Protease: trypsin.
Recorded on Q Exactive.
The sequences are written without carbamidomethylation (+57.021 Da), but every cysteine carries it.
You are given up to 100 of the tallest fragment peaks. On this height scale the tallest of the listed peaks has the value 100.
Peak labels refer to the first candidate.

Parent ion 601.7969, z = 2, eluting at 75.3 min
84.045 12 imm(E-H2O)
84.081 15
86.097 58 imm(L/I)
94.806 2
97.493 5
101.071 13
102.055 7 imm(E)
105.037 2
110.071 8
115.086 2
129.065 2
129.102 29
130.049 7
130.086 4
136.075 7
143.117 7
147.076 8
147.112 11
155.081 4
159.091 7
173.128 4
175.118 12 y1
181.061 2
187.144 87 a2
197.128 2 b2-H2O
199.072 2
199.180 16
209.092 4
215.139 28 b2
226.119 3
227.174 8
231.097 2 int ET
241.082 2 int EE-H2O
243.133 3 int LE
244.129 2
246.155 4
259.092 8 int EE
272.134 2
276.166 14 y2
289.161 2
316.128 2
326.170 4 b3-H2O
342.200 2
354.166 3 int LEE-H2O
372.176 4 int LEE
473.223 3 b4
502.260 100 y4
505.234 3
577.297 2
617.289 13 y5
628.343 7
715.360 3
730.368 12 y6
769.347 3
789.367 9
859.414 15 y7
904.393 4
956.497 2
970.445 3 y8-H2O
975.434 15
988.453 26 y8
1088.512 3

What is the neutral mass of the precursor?
Neutral mass = 2 × (m/z − 1.00728) = 1201.579 Da.

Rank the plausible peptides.
  TLEELDPETR, probability 99%

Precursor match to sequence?
The calculated m/z is 601.7986, so the error is -2.8 ppm.

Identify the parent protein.
Large ribosomal subunit protein mL54 (MRPL54, I2CY71, Macaca mulatta), residues 106 to 115; it is shared, with other genes numbering 1.

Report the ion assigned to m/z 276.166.
Ion: y2. m/z: 276.166. Corresponds to the last 2 residues (TR), charge 1+.

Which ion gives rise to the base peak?
m/z 502.260 represents y4, namely the last 4 residues (PETR), charge 1+.